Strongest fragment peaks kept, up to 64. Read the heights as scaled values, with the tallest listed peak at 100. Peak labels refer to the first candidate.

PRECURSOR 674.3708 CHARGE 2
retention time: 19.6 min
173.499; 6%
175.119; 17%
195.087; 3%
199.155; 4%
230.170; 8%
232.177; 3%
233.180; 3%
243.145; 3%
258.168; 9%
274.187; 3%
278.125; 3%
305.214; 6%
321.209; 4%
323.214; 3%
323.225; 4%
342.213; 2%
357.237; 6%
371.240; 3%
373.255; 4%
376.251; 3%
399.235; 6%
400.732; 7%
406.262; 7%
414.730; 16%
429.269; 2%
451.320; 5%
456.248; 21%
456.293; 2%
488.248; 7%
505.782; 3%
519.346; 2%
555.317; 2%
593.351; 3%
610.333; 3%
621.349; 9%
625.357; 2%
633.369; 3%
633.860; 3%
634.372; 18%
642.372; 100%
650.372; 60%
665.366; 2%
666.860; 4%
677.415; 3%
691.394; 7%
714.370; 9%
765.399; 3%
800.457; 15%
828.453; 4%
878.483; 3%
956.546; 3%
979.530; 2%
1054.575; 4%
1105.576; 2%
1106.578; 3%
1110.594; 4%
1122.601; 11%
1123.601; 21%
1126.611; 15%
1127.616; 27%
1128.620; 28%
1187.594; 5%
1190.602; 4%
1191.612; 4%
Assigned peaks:
175.119,y1 +R
274.187,y2 +V
373.255,y3 +V
714.370,y6 +GHM(ox)
406.262,b1 +(tmtpro)-T
519.346,b2 +L
634.372,b3 +D
691.394,b4 +G
828.453,b5 +H
414.730,b5++
488.248,b6++ +M(ox)
456.293,y4-CH4SO
593.351,y5-CH4SO
650.372,y6-CH4SO
765.399,y7-CH4SO
878.483,y8-CH4SO
800.457,a5
642.372,prec-CH4SO++
665.366,prec-H2O++
305.214,intact tag
Proposed sequence: (tmtpro)-TLDGHM(ox)VVR, 0.99
Modifications: a TMTpro tag on the N-terminus and oxidation on M6
Mass error: -2.3 ppm
Share of listed intensity explained: 51%
Cleavages seen: 8 of 8
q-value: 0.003
Protein match: Neural cell adhesion molecule 1 (Ncam1, P13596)
Order taken from the database: none

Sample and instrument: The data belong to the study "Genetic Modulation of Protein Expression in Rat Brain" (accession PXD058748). Sampled organism(s): Rattus norvegicus. Peptides were generated by digestion with trypsin. Instrument: Orbitrap Fusion; fragmentation: HCD.